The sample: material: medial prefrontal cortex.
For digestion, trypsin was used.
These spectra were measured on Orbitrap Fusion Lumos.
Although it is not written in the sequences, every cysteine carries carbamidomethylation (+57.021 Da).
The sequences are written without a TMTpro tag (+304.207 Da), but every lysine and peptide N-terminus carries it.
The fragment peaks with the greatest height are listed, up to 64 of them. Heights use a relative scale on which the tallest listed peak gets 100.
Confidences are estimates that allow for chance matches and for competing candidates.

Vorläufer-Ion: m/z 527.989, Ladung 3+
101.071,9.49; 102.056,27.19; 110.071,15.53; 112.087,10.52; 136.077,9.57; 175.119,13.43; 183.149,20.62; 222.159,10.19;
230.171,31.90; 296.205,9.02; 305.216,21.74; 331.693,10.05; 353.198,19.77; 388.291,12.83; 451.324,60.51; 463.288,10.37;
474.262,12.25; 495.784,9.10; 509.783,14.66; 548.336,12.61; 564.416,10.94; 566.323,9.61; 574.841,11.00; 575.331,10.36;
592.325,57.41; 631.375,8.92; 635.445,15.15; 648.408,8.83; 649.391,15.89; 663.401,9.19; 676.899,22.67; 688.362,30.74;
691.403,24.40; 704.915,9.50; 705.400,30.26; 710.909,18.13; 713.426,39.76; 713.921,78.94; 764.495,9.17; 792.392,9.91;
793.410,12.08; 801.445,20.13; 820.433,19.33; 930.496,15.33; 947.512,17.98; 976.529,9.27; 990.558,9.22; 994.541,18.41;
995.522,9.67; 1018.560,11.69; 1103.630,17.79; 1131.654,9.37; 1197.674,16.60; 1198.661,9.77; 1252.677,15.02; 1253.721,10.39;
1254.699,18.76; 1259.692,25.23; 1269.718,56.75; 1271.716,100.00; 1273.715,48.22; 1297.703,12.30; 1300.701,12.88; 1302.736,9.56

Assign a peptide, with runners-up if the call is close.
ERDIEALK
How sure: 0.98

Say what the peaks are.
102.056: imm E
112.087: imm R-17
305.216: cleaved tag
353.198: b3^2
451.324: y1
474.262: b5^2
509.783: b6^2
564.416: y2
566.323: b7^2
635.445: y3
688.362: b3-17
705.400: b3
764.495: y4
801.445: b4-17
930.496: b5-17
947.512: b5
990.558: a6
1018.560: b6
1131.654: b7